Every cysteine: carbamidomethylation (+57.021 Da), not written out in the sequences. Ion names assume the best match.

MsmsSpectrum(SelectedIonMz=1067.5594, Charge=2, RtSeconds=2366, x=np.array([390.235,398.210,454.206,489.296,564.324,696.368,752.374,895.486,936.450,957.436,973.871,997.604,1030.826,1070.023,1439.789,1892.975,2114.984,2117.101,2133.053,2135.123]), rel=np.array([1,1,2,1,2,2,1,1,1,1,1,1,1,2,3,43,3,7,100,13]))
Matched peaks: no assignments
Peptide: not identified
Neutral mass: 2133.104 Da

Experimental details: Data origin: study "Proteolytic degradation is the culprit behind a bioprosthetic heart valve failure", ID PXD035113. The sample under study is from Homo sapiens. The enzyme used for digestion was trypsin. Data were collected on maXis.